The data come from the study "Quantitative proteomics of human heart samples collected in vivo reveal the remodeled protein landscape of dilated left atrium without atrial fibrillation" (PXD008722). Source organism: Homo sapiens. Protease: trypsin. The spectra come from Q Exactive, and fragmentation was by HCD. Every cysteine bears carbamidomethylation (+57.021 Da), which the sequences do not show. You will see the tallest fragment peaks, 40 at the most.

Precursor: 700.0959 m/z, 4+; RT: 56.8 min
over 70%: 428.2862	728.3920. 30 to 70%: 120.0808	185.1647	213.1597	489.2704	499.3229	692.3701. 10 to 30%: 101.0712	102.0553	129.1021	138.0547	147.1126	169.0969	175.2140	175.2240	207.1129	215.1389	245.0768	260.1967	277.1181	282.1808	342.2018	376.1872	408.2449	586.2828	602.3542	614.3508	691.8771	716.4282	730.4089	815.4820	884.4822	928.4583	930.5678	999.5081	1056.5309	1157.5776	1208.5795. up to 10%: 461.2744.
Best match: IVEFLQSFDEITAM[Oxidation]TGDGVNDAPALK, probability 99%
Molecular formula: C123H193N29O43S | Calculated mass: 2796.3528 Da | Precursor mass error: +0.6 ppm | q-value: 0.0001 | Stretches of unproven order: I1-V2, S7-E10, I11-M14, G18-V19, P23-A24
Peak annotations: 147.1126 y(1); 260.1967 y(2); 428.2862 y(4); 499.3229 y(5); 614.3508 y(6); 728.3920 y(7); 884.4822 y(9); 999.5081 y(10); 1056.5309 y(11); 1157.5776 y(12); 213.1597 b(2); 342.2018 b(3); 489.2704 b(4); 602.3542 b(5); 730.4089 b(6); 1208.5795 b(10); 129.1021 y(1)-H2O; 185.1647 a(2); 461.2744 a(4); 169.0969 int AP; 215.1389 int IT; 245.0768 int DE; 277.1181 int EF; 282.1808 int PAL; 376.1872 int VEF; 101.0712 immonium Q; 102.0553 immonium E; 120.0808 immonium F